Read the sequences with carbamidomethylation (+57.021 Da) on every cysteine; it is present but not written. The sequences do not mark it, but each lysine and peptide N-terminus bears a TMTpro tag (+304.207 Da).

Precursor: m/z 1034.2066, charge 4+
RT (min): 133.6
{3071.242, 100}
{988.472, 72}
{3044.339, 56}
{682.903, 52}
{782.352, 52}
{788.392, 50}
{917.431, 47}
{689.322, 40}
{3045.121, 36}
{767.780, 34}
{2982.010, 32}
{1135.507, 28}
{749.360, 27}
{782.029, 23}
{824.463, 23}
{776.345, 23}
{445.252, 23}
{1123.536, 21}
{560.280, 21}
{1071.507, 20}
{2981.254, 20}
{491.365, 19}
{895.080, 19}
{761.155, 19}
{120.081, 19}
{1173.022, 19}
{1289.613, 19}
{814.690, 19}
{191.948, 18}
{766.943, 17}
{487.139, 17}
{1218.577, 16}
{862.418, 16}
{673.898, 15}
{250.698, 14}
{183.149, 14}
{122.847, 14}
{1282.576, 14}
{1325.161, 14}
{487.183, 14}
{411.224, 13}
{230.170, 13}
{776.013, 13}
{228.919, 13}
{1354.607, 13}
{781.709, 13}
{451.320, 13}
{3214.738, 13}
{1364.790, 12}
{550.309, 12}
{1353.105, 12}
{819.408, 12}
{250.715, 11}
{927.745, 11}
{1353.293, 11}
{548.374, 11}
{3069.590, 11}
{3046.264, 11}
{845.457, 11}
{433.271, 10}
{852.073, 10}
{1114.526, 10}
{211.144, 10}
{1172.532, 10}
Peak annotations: 445.252: y4; 560.280: y5; 689.322: y6; 788.392: y7; 917.431: y8; 988.472: y9; 1135.507: y10; 1282.576: y11; 433.271: b1; 845.457: b4; 1364.790: b6; 682.903: b6^2; 766.943: b8^2; 824.463: b9^2; 776.345: b14^3; 814.690: b15^3; 927.745: b18^3; 1071.507: y10-CH4SO; 1218.577: y11-CH4SO; 1289.613: y12-CH4SO; 673.898: b6-H2O^2; 1172.532: b15-H3PO4^2; 2981.254: b20-H2O; 411.224: internal-PLEA; 120.081: immonium F
Peptide call: QQFHSKPADS(+79.97)DS(+79.97)DDDPLEAFM(+15.99)AEVEDQAAR
Reliability: very high, 98%
Mods: phosphorylation on S10, phosphorylation on S12 and oxidation on M21 | Calculated monoisotopic mass: 4132.7896 Da | Explained intensity: 43% | Cleavages seen: 16 of 29 | From protein: ATP-dependent RNA helicase DDX42 (Ddx42, Q810A7) | Taxon: Mus musculus

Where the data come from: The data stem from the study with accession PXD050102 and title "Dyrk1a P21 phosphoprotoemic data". Species sampled: Mus musculus. Sample details: material: whole brain; time: postnatal day 21; extract: phosphopeptide immunoaffinity enrichment. Digestion: trypsin. Peptides were fragmented with HCD and the spectra were recorded on Orbitrap Fusion.